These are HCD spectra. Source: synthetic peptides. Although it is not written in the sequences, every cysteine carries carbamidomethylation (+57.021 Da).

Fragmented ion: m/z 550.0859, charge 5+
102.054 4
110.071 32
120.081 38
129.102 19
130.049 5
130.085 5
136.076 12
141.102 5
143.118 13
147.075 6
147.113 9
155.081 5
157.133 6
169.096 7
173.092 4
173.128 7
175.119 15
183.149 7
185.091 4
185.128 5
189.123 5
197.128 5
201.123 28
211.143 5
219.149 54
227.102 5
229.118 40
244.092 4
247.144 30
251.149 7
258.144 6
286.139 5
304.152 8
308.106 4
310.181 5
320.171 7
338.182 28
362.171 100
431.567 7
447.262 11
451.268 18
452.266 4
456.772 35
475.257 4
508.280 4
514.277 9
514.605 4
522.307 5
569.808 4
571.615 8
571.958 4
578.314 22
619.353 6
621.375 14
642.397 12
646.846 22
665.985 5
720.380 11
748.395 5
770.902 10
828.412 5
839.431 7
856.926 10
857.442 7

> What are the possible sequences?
{"SIHIVALGNEGDTFHQDNRPSGLIR": "99%"}

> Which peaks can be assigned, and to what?
ion	m/z
Imm-F	120.081
y8(2+)	456.772
Imm-H	110.071
b2	201.123
b3	338.182
y11(2+)	646.846
y10(2+)	578.314
b4	451.268
y1	175.119
b6	621.375
y6	642.397
y12(2+)	720.380
y13(2+)	770.902
y15(2+)	856.926
y9(2+)	514.277
y15(3+)	571.615
a2	173.128
y11(3+)	431.567
b3-H2O	320.171
internal-IH	251.149
internal-SGL	258.144
internal-AL-CO	157.133
y14(2+)	828.412
internal-AL	185.128
internal-PS	185.091
internal-NE	244.092
y10-NH3(2+)	569.808
Imm-E	102.054

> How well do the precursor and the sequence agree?
The m/z calculates to 550.0862, so the error is -0.6 ppm.